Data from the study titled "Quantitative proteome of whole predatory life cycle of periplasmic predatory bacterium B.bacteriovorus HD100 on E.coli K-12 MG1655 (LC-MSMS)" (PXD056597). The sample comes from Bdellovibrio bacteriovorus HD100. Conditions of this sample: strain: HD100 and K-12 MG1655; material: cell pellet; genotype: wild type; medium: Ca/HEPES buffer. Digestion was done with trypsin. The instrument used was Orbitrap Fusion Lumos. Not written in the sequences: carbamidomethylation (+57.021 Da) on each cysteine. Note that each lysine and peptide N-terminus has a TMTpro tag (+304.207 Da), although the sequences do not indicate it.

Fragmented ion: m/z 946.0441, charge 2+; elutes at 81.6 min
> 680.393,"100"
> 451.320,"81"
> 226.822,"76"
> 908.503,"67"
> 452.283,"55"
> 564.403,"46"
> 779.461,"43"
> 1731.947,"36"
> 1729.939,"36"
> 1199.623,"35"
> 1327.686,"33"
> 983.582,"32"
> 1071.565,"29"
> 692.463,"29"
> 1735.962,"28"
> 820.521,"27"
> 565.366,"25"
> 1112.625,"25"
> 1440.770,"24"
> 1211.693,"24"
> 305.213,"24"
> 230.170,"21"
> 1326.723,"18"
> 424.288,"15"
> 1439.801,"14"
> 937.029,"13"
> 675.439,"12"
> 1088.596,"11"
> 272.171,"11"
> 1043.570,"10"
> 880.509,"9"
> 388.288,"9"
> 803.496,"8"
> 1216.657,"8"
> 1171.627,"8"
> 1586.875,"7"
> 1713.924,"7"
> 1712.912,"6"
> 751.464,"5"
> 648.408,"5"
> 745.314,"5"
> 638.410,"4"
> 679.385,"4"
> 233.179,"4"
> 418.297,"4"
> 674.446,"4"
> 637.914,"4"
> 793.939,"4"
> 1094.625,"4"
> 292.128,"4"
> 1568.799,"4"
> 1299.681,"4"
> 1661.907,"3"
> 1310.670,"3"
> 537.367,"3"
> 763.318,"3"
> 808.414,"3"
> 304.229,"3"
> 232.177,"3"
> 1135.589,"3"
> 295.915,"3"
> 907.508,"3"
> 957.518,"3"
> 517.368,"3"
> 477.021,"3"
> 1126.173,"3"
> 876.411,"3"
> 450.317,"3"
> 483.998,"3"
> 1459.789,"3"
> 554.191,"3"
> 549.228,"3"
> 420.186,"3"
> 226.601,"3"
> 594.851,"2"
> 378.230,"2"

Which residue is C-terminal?
Lysine [K].

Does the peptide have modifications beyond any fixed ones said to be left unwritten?
None to report.

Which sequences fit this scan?
1. FLDVEYQQLK	0.99

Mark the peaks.
y1 at 451.32; y2 at 564.40; y3 at 692.46; y4 at 820.52; y5 at 983.58; y6 at 1112.63; y7 at 1211.69; y8 at 1326.72; y9 at 1439.80; b1 at 452.28; b2 at 565.37; b3 at 680.39; b4 at 779.46; b5 at 908.50; b6 at 1071.57; b7 at 1199.62; b8 at 1327.69; b9 at 1440.77; y3-H2O at 674.45; y3-NH3 at 675.44; y4-NH3 at 803.50; y6-H2O at 1094.63; a1 at 424.29; a2 at 537.37; a4 at 751.46; a5 at 880.51; a6 at 1043.57; a7 at 1171.63; a8 at 1299.68; precursor-H2O(2+) at 937.03; int YQ at 292.13; int YQQ at 420.19; int EYQQ at 549.23; intact tag at 305.21

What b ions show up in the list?
b1, b2, b3, b4, b5, b6, b7, b8 and b9.

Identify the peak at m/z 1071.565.
The peak at m/z 1071.565 is the ion b6, which here means the first 6 residues (FLDVEY), charge 1+.

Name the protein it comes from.
Flagellin (B9G79_16260, A0A1Z3NC17), residues 111 to 120; it is shared, with other genes numbering 4.

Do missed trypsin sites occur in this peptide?
Missed sites: 0.